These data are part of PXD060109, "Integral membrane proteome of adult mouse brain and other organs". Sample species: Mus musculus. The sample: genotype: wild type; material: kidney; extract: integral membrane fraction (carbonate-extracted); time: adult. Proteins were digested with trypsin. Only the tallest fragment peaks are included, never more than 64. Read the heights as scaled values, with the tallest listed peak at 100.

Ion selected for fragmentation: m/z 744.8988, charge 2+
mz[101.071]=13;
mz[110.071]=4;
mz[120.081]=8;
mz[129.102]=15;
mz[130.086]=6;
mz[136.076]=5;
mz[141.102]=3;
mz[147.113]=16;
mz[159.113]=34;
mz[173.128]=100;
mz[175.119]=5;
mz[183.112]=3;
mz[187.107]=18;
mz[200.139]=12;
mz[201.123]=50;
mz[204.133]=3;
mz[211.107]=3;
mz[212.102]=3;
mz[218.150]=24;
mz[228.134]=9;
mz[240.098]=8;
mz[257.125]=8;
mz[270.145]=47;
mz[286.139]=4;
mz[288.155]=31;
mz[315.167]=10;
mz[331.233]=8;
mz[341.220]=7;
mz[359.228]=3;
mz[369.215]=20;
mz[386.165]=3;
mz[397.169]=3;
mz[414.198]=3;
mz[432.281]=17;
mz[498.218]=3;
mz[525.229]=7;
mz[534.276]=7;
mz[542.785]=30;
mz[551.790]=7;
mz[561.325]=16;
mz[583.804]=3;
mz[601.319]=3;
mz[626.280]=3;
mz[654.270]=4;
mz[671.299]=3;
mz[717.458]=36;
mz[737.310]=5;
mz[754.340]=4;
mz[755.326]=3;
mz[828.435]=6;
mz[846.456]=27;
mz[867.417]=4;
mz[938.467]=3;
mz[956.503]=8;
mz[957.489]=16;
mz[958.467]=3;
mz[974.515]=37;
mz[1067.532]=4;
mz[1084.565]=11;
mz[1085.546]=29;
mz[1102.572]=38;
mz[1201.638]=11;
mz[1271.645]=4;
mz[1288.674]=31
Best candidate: SISVQQEK[Formyl]ETIAK
Estimated confidence: probable
Chemical formula: C63H109N17O24; Share of listed intensity explained: 83%; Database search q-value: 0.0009; Protein match: ATP synthase peripheral stalk subunit b, mitochondrial (Atp5pb, Q9CQQ7); Residues whose order the peaks leave open: S1-I2, E7-K8
What each peak is: 101.071 immonium Q, 129.102 y1-H2O, 130.086 y1-NH3, 147.113 y1, 159.113 internal-SV-CO, 173.128 a2, 183.112 b2-H2O, 187.107 internal-SV, 200.139 y2-H2O, 201.123 b2, 218.150 y2, 228.134 internal-VQ, 257.125 internal-QQ, 270.145 b3-H2O, 286.139 internal-EK[Formyl], 288.155 b3, 315.167 internal-SVQ, 331.233 y3, 369.215 b4-H2O, 386.165 internal-QQE, 414.198 internal-QEK[Formyl], 432.281 y4, 542.785 y9-H2O(2+), 551.790 y9(2+), 561.325 y5, 601.319 y10(2+), 846.456 y7, 956.503 y8-H2O, 957.489 y8-NH3, 974.515 y8, 1084.565 y9-H2O, 1085.546 y9-NH3, 1102.572 y9, 1201.638 y10, 1271.645 b11, 1288.674 y11